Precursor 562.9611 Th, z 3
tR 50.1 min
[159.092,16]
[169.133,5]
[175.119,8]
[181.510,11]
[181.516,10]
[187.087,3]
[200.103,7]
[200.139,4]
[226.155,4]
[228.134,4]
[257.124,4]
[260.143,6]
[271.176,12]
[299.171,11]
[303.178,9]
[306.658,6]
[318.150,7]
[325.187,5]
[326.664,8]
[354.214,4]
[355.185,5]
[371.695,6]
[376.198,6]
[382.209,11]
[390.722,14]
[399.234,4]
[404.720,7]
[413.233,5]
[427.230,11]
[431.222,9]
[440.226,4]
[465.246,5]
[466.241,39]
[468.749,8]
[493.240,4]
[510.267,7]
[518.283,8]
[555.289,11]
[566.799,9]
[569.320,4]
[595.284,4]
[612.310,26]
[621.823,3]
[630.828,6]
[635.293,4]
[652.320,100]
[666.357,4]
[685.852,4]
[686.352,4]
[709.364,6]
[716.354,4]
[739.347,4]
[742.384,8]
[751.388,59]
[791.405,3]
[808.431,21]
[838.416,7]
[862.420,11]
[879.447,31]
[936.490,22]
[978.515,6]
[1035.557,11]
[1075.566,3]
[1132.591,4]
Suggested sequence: AAGVQQGPVQVWYQR
Est. probability: 99%
Mods: none; Elemental formula: C76H115N23O21; Calculated mass: 1685.8638 Da; Mass error: -1.4 ppm; Explained intensity: 75%; Backbone bonds with an ion: 12 of 14; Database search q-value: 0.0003; Source protein: Right handed beta helix domain-containing protein (CHLRE_17g731500v5, A0A2K3CR08); Position in protein: 82-96; Protein's organism: Chlamydomonas reinhardtii; Measured neutral mass: 1685.861 Da; Order taken from the database: A1-G3
Peaks accounted for: imm W = 159.092, y1 = 175.119, b3 = 200.103, internal-VQ-CO = 200.139, internal-VQ = 228.134, internal-QQ = 257.124, a4 = 271.176, b4 = 299.171, y2 = 303.178, y4-NH3++ = 318.150, internal-PVQ = 325.187, y4++ = 326.664, y5++ = 376.198, internal-QGPV = 382.209, a5 = 399.234, b5 = 427.230, y6++ = 440.226, y3 = 466.241, b6 = 555.289, y9++ = 566.799, b7-NH3 = 595.284, b7 = 612.310, y10++ = 630.828, y4-NH3 = 635.293, y4 = 652.320, b8 = 709.364, y5 = 751.388, b9-NH3 = 791.405, b9 = 808.431, y6-NH3 = 862.420, y6 = 879.447, b10 = 936.490, y7 = 978.515, b11 = 1035.557, y8 = 1075.566, y9 = 1132.591

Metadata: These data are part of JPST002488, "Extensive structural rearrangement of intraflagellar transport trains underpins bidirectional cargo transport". The sample material stems from Chlamydomonas reinhardtii. The sample: strain: CC-4422 (dhc1b-3, mt+); genotype: dhc1b-3 temperature-sensitive dynein-2 heavy chain mutant; material: cilia; treatment: 34 °C for 10 hours, in situ DSSO cross-linking; medium: Tris-acetate-phosphate (TAP); extract: DSSO cross-linked peptides, size exclusion chromatography fraction; fraction: SEC B12. Digestion protease: trypsin. Mass spectrometer used: Orbitrap Eclipse.